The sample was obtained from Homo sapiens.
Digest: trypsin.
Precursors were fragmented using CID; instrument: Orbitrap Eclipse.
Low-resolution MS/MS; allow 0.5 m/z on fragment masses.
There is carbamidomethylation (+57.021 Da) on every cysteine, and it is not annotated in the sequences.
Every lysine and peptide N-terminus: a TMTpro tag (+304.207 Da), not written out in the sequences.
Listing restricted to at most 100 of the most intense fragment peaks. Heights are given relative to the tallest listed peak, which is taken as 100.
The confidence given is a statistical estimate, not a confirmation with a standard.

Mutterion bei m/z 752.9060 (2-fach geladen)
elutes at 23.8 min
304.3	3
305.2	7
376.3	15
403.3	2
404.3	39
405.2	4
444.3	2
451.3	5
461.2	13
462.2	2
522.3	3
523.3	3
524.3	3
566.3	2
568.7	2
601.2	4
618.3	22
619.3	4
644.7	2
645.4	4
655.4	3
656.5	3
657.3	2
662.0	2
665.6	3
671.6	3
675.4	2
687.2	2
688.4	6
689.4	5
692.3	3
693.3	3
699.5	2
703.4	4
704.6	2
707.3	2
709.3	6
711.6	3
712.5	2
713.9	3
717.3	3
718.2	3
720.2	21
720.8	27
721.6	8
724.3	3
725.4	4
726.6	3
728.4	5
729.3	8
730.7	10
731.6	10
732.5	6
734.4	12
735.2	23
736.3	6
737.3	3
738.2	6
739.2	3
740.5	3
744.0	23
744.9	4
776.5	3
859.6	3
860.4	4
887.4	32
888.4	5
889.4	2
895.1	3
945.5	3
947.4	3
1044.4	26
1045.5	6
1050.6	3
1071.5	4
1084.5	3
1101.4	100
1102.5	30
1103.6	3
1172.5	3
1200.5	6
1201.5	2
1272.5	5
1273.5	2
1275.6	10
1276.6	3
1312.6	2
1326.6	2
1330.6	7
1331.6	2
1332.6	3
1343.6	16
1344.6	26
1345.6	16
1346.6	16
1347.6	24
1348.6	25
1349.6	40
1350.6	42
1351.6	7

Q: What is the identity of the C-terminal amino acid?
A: R = arginine.

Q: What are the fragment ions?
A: 376.3: a(1), 404.3: b(1), 405.2: b(1) M+1, 461.2: b(2), 462.2: b(2) M+1, 601.2: y(6)-NH3, 618.3: y(6), 619.3: y(6) M+1, 645.4: b(4), 728.4: y(7)-H2O, 729.3: y(7)-NH3, 744.0: prec-H2O++, 860.4: y(8), 887.4: b(6), 888.4: b(6) M+1, 947.4: y(9), 1044.4: y(10), 1045.5: y(10) M+1, 1071.5: b(8), 1101.4: y(11), 1102.5: y(11) M+1, 1172.5: b(9), 1312.6: b(11)-H2O, 1330.6: b(11), 1331.6: b(11) M+1

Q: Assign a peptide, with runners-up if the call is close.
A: VGPSNQPSTSAR
How sure: 99%
Could also be: none in contention

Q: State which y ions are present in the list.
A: y6, y8, y9, y10 and y11.